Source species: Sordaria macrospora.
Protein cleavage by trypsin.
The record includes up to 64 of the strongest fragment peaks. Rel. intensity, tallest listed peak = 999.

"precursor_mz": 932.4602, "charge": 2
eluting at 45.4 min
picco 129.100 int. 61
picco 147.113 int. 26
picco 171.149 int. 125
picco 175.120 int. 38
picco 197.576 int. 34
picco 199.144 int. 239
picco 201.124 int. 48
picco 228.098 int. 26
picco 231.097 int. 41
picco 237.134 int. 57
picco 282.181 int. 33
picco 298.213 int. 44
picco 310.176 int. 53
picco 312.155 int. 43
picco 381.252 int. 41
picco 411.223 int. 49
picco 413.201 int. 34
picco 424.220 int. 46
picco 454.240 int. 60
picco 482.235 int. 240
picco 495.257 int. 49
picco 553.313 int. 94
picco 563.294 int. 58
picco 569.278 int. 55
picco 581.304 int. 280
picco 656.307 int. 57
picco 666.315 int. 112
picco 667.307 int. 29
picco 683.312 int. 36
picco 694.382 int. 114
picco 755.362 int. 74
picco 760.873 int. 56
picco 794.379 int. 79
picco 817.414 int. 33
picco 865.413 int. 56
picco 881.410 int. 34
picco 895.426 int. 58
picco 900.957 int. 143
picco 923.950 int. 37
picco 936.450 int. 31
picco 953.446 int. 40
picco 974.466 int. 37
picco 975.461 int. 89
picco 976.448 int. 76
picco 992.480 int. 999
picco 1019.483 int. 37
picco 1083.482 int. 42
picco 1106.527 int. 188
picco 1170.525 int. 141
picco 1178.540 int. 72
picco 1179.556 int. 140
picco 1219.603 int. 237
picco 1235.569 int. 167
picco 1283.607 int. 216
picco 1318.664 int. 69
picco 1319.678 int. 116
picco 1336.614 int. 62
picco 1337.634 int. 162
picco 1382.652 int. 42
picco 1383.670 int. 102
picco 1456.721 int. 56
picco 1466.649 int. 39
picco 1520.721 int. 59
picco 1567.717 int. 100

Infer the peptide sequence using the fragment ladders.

Neutral precursor mass: 1862.906 Da, from m/z 932.4602 at charge 2+.

Stepping through the y ions from the C-terminus, beginning from water plus a proton (19.018):
y1 147.113: +128.095 = K
y2 310.176: +163.063 = Y
y3 424.220: +114.044 = N
y4 495.257: +71.037 = A
y6 666.315: +171.058 = possibly G + N
y7 794.379: +128.064 = Q
y8 895.426: +101.047 = T
y9 992.480: +97.054 = P
y11 1235.569: +243.089 = possibly D + Q, or E + N, or G + W
y12 1336.614: +101.045 = T
From the last y ion to the whole peptide (MH+): 527.30 = an open gap

From the N-terminus, the b series, with one proton (1.007) as its origin:
b2 199.144: +198.137 = a gap consistent with V + V
b3 298.213: +99.069 = V

Joining the ladders at b 298.213 and y 1336.614: 230.09 = possibly E + T, or M + V

From these steps alone: [198.137]V[230.09]T[243.089]PTQ[171.058]ANYK.

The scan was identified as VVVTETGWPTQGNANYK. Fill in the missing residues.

198.137 = VV (calculated 198.137)
230.09 = TE (calculated 230.090)
243.089 = GW (calculated 243.101)
171.058 = GN (calculated 171.064)
The peptide's calculated mass is 1862.916 Da.

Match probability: 0.90
Interpreted peaks:
mz,ion
992.48,y9
199.14,b2
1235.57,y11
171.15,a2
666.32,y6
975.46,y9-NH3
794.38,y7
1336.61,y12
129.10,y1-H2O
895.43,y8
310.18,y2
495.26,y4
424.22,y3
298.21,b3
381.25,b4-H2O
974.47,y9-H2O
923.95,precursor-NH3++
147.11,y1
Probable co-eluting peptide: STGVHVLSM(+15.99)AASGSSGMLR, charge 2, m/z 932.45; its peaks: y1 175.12, b5 482.24, y5 563.29, b6 581.30, y12 1170.53, y13 1283.61